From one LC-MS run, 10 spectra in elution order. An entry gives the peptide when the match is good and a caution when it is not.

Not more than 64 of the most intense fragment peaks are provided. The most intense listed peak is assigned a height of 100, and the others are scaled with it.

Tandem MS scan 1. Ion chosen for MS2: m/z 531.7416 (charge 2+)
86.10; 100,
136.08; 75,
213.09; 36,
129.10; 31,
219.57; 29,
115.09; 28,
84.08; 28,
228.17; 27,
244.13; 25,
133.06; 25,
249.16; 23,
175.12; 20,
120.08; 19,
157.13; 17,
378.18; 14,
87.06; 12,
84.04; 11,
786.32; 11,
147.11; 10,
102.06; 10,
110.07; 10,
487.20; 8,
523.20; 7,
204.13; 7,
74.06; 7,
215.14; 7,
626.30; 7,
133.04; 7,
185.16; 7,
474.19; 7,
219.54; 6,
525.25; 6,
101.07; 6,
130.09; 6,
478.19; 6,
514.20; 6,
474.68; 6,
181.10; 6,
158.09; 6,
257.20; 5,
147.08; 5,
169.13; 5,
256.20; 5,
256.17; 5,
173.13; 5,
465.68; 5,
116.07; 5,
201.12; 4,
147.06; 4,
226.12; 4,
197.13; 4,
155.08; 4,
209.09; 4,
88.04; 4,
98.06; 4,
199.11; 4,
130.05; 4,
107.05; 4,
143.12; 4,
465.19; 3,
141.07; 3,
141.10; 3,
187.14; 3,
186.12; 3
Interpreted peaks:
m/z 147.11: y1 +K
m/z 204.13: y2 +G
m/z 378.18: y3 +C[Propionamide]
m/z 525.25: y4 +F
m/z 626.30: y5 +T
m/z 786.32: y6 +C[Carbamidomethyl]
m/z 129.10: y1-H2O
m/z 130.09: y1-NH3
m/z 186.12: y2-H2O
m/z 249.16: a2
m/z 74.06: imm T
m/z 84.08: imm K-NH3
m/z 86.10: imm L/I
m/z 120.08: imm F
m/z 133.04: imm C(cam)
m/z 136.08: imm Y
Plausible peptides:
1) YLC[Carbamidomethyl]TFC[Propionamide]GK (75%)

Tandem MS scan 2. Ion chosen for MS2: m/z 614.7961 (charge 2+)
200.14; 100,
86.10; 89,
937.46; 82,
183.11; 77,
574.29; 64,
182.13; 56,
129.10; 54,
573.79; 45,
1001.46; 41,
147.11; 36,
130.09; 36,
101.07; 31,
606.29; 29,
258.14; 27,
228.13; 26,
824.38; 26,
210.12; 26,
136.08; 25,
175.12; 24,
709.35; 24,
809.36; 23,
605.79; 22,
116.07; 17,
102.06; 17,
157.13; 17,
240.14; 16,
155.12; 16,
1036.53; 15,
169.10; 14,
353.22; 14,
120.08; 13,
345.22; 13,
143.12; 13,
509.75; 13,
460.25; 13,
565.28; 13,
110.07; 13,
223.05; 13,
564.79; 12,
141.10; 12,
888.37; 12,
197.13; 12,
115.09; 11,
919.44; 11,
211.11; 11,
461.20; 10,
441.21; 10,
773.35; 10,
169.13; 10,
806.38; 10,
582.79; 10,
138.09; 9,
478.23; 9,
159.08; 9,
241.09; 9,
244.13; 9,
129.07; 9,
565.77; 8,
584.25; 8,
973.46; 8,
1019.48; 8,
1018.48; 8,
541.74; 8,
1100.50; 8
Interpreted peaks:
m/z 147.11: y1 +K
m/z 888.37: y7
m/z 1001.46: y8 +L
m/z 228.13: b2 +QV
m/z 478.23: b4 +LD[Cation:Na]
m/z 129.10: y1-H2O
m/z 130.09: y1-NH3
m/z 258.14: y2-H2O
m/z 824.38: y7-CH4SO
m/z 937.46: y8-CH4SO
m/z 1036.53: y9-CH4SO
m/z 210.12: b2-H2O
m/z 211.11: b2-NH3
m/z 461.20: b4-NH3
m/z 1018.48: b9-CH4SO
m/z 101.07: a1
m/z 200.14: a2
m/z 582.79: p-CH4SO++
m/z 605.79: p-H2O++
m/z 606.29: p-NH3++
m/z 86.10: imm L/I
m/z 102.06: imm E
m/z 1019.48: b9-CH4SO isotope
Plausible peptides:
1) QVLDNLTM[Oxidation]EK and a sodium ion in place of a proton (+21.982 Da), position not fixed by the fragments (40%)

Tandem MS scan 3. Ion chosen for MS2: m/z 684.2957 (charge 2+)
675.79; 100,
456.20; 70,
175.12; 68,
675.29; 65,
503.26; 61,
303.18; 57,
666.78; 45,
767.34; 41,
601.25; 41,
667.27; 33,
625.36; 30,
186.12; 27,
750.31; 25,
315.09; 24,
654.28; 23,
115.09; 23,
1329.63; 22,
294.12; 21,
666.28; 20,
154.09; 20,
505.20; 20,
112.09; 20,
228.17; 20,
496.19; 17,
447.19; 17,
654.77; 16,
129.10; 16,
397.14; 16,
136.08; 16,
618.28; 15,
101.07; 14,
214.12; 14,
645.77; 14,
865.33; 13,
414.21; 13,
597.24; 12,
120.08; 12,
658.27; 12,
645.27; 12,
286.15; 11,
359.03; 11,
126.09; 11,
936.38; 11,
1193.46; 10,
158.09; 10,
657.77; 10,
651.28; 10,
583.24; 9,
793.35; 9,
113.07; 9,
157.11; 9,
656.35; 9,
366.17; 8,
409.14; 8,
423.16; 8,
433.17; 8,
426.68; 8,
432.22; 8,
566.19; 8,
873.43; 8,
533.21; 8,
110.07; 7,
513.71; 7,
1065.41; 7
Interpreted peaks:
m/z 175.12: y1 +R
m/z 303.18: y2 +Q
m/z 432.22: y3 +E
m/z 503.26: y4 +A
m/z 618.28: y5 +D
m/z 873.43: y8 +AIA
m/z 513.71: y9++ +D[Cation:Ca]
m/z 214.12: b2 +NV
m/z 566.19: b5 +QD[Cation:Ca]A
m/z 750.31: b7 +IA
m/z 865.33: b8 +D
m/z 936.38: b9 +A
m/z 1065.41: b10 +E
m/z 1193.46: b11 +Q
m/z 157.11: y1-H2O
m/z 158.09: y1-NH3
m/z 286.15: y2-NH3
m/z 414.21: y3-H2O
m/z 601.25: y5-NH3
m/z 505.20: y9-NH3++
m/z 186.12: a2
m/z 675.29: p-H2O++
m/z 675.79: p-NH3++
m/z 409.14: int. D[Cation:Ca]AIA
m/z 101.07: imm Q
m/z 112.09: imm R-NH3
Plausible peptides:
1) NVQDAIADAEQR and a calcium ion in place of two protons (+37.947 Da), position not fixed by the fragments (90%)

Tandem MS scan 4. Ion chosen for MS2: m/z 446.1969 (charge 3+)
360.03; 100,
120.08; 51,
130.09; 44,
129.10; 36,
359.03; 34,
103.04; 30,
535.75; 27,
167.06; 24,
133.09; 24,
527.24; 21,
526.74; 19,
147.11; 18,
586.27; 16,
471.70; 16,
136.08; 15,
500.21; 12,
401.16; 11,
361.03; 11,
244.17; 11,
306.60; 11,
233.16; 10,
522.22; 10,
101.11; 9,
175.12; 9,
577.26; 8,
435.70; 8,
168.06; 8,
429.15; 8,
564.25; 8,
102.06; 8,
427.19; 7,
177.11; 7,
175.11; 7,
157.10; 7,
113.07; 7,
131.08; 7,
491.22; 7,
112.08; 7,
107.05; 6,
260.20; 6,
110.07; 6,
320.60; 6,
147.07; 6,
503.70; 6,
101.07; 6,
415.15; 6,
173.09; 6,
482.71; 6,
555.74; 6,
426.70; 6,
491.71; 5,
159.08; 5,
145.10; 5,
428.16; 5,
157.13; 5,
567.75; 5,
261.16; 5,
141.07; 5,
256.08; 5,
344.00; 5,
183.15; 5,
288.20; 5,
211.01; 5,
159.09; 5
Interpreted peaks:
m/z 147.11: y1 +K
m/z 260.20: y2 +L
m/z 567.75: y9++
m/z 129.10: y1-H2O
m/z 130.09: y1-NH3
m/z 535.75: y9-CH4SO++
m/z 175.11: a2
m/z 101.11: imm K
m/z 102.06: imm E
m/z 120.08: imm F
Plausible peptides:
1) TTAENEFVM[Oxidation]LK with a calcium ion in place of two protons (+37.947 Da); the site is not settled (40%)

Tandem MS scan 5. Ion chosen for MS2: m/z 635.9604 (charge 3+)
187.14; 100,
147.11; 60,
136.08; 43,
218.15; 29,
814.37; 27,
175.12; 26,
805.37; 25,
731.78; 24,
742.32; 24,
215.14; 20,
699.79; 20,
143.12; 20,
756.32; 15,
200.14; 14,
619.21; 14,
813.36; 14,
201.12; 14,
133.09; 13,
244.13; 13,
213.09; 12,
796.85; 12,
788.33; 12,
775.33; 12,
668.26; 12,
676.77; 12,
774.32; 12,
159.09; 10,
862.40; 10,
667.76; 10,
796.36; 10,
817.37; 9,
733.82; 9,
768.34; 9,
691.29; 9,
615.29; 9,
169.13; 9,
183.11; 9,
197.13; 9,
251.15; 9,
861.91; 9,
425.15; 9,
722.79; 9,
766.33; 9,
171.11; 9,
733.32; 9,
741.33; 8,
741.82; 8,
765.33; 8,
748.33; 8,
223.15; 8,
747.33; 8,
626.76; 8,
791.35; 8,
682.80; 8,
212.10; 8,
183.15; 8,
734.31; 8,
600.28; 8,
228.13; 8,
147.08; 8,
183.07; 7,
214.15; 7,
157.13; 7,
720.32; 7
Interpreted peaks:
m/z 147.11: y1 +K
m/z 218.15: y2 +A
m/z 215.14: b2 +TL
m/z 667.76: b10++
m/z 731.78: b11++ +Q
m/z 788.33: b12++ +L
m/z 200.14: y2-H2O
m/z 201.12: y2-NH3
m/z 197.13: b2-H2O
m/z 187.14: a2
m/z 136.08: imm Y
m/z 668.26: b10++ isotope
Plausible peptides:
1) TLNDM[Oxidation]RQEYEQLIAK and a calcium ion in place of two protons (+37.947 Da), position not fixed by the fragments (90%)

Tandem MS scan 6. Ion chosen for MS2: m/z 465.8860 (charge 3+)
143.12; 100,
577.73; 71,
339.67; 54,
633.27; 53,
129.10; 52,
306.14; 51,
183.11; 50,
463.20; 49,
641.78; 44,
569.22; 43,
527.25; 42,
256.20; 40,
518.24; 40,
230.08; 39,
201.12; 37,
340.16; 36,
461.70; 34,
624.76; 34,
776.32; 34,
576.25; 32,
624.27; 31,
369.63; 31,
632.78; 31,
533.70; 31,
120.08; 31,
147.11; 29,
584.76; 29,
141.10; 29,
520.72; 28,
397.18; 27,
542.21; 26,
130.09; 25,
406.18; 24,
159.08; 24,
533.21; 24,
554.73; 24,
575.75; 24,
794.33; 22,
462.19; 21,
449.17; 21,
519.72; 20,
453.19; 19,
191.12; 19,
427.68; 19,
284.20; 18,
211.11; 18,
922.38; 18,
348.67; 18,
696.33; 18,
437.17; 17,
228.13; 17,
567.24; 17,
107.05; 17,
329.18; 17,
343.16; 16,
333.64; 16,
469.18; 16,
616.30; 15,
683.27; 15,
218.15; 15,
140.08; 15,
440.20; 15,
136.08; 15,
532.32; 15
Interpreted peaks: none made
Plausible peptides: unidentified

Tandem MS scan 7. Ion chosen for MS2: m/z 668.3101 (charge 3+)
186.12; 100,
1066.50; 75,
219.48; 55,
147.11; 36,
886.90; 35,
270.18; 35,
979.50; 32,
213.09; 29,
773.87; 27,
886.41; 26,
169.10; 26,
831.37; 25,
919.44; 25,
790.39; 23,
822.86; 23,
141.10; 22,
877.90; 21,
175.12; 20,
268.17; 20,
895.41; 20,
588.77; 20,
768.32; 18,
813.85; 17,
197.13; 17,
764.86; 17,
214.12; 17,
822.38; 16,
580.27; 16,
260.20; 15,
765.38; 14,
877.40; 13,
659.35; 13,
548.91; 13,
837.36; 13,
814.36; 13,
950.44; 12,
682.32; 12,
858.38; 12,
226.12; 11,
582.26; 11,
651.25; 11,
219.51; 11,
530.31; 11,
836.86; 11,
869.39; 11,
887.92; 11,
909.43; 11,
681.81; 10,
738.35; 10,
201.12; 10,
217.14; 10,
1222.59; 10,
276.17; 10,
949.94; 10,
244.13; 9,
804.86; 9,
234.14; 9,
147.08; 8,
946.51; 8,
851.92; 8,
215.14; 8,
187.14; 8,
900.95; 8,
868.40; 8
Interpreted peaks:
m/z 147.11: y1 +K
m/z 260.20: y2 +L
m/z 588.77: y10++
m/z 681.81: y12++ +AD
m/z 738.35: y13++ +I
m/z 773.87: y14++ +A
m/z 831.37: y15++ +D
m/z 895.41: y16++ +Q
m/z 214.12: b2 +NV
m/z 768.32: b14++
m/z 836.86: b15++ +H
m/z 580.27: y10-NH3++
m/z 764.86: y14-H2O++
m/z 822.38: y15-H2O++
m/z 822.86: y15-NH3++
m/z 886.41: y16-H2O++
m/z 886.90: y16-NH3++
m/z 186.12: a2
m/z 682.32: y12++ isotope
m/z 837.36: b15++ isotope
Plausible peptides:
1) NVQDAIADAEQRGEHALK and a calcium ion in place of two protons (+37.947 Da), position not fixed by the fragments (90%)

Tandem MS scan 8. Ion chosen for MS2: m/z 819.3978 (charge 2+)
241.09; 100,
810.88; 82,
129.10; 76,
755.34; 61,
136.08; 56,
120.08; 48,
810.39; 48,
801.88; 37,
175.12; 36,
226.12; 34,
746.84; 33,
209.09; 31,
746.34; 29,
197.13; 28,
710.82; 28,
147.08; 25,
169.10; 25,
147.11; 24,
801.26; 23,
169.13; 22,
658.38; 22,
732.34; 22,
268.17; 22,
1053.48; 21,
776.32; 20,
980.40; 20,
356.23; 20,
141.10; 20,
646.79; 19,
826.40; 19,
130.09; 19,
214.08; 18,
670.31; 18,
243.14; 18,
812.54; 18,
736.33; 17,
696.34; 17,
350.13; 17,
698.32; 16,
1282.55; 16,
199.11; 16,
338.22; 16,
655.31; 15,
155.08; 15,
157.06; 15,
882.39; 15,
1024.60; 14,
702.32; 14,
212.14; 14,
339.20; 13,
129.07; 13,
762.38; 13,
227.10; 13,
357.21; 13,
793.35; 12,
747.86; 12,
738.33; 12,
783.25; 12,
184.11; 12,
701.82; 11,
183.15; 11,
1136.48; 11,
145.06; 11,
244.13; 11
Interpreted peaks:
m/z 147.11: y1 +K
m/z 658.38: y6
m/z 1053.48: y9 +LE[Cation:K]D
m/z 1282.55: y11 +ND
m/z 698.32: y12++ +L
m/z 762.38: y13++ +K
m/z 243.14: b2 +NK
m/z 356.23: b3 +L
m/z 980.40: b8
m/z 646.79: b11++ +ALQ
m/z 710.82: b12++ +Q
m/z 746.34: b13++ +A
m/z 129.10: y1-H2O
m/z 130.09: y1-NH3
m/z 226.12: b2-NH3
m/z 338.22: b3-H2O
m/z 339.20: b3-NH3
m/z 701.82: b12-H2O++
m/z 702.32: b12-NH3++
m/z 810.39: p-H2O++
m/z 810.88: p-NH3++
m/z 746.84: b13++ isotope
Plausible peptides:
1) NKLNDLEDALQQAK with a potassium ion in place of a proton (+37.956 Da); the site is not settled (90%)

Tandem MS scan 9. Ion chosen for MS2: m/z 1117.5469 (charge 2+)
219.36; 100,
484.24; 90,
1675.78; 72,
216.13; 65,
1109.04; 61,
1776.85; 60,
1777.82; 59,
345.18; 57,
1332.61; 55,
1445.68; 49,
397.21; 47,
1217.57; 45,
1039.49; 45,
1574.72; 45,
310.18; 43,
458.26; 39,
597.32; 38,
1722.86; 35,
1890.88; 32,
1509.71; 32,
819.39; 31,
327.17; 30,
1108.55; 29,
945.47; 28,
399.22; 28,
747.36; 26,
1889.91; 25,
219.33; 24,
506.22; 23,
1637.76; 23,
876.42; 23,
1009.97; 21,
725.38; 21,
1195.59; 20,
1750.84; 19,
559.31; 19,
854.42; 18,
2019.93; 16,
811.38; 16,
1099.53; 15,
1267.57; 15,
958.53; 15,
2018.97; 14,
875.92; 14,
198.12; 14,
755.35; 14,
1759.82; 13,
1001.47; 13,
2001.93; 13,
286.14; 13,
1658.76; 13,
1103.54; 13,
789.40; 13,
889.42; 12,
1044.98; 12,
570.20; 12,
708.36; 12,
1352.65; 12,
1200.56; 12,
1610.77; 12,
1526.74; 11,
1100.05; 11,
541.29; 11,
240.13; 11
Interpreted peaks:
m/z 310.18: y2 +YK
m/z 397.21: y3 +S
m/z 484.24: y4 +S
m/z 597.32: y5 +I
m/z 725.38: y6 +Q
m/z 854.42: y7 +E
m/z 1195.59: y10 +NNI
m/z 1332.61: y11 +D[Cation:Na]
m/z 1445.68: y12 +I
m/z 1574.72: y13 +E
m/z 1675.78: y14 +T
m/z 1889.91: y16 +LT
m/z 945.47: y16++
m/z 2018.97: y17 +E
m/z 1009.97: y17++
m/z 216.13: b2 +SK
m/z 345.18: b3 +E
m/z 458.26: b4 +L
m/z 559.31: b5 +T
m/z 789.40: b7 +TE
m/z 1039.49: b9 +ID[Cation:Na]
m/z 1267.57: b11 +NN
m/z 1509.71: b13 +IE
m/z 755.35: b13++
m/z 1637.76: b14 +Q
m/z 819.39: b14++
m/z 1750.84: b15 +I
m/z 875.92: b15++
m/z 708.36: y6-NH3
m/z 1658.76: y14-NH3
m/z 2001.93: y17-NH3
m/z 1001.47: y17-NH3++
m/z 198.12: b2-H2O
m/z 327.17: b3-H2O
m/z 541.29: b5-H2O
m/z 1722.86: a15
m/z 1109.04: p-NH3++
Plausible peptides:
1) SKELTTEIDNNIEQISSYK with a sodium ion in place of a proton (+21.982 Da); the site is not settled (90%)

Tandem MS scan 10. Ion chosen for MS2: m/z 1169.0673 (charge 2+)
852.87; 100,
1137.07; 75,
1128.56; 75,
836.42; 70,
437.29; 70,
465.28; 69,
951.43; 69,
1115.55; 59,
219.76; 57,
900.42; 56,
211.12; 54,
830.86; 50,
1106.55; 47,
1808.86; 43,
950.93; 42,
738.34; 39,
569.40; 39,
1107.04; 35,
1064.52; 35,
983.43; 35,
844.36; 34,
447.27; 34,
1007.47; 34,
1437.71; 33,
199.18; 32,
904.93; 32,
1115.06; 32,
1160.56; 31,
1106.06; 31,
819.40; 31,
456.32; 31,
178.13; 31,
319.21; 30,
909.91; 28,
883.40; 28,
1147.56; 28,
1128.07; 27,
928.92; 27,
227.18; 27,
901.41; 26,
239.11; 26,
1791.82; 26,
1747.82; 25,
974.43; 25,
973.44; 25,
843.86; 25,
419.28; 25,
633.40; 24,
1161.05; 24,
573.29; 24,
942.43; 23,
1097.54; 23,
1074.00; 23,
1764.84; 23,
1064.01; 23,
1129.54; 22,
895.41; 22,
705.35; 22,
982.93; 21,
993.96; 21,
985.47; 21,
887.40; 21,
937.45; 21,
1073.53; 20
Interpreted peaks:
m/z 633.40: y5
m/z 900.42: y7 +ND[Cation:K]
m/z 1128.56: y9 +LD
m/z 227.18: b2 +II
m/z 465.28: b4 +TH
m/z 1437.71: b13
m/z 852.87: b15++ +ND[Cation:K]
m/z 982.93: b17++ +IM[Oxidation]
m/z 456.32: y4-CH4SO
m/z 569.40: y5-CH4SO
m/z 883.40: y7-NH3
m/z 1808.86: y16-CH4SO
m/z 447.27: b4-H2O
m/z 843.86: b15-H2O++
m/z 844.36: b15-NH3++
m/z 974.43: b17-NH3++
m/z 199.18: a2
m/z 437.29: a4
m/z 1137.07: p-CH4SO++
m/z 1160.56: p-NH3++
m/z 983.43: b17++ isotope
Plausible peptides:
1) IITHPNFNGNTLDNDIM[Oxidation]LIK with a potassium ion in place of a proton (+37.956 Da); the site is not settled (40%)

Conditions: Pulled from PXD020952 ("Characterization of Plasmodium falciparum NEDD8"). The sample was taken from Plasmodium falciparum D10. The study characterises the NEDD8 homolog of the malaria parasite Plasmodium falciparum and asks which parasite proteins it is conjugated to. Parasites expressing HA-tagged PfNEDD8 and wild type parasites were lysed and immunoprecipitated with anti-HA antibodies, and the eluates were analysed by LC-MS/MS, with the wild type immunoprecipitate serving as the non-specific control. Conditions of this sample: strain: D10; material: asexual erythrocytic stage parasites (saponin-isolated); genotype: expressing HA-tagged PfNEDD8; treatment: anti-HA immunoprecipitation; medium: RPMI1640-albumax in human erythrocytes; time: asynchronous culture; extract: anti-HA immunoprecipitate, in-gel trypsin digest. Enzymatic digestion was performed using trypsin. The fragmentation method was HCD, and the measurements were made on Q Exactive HF.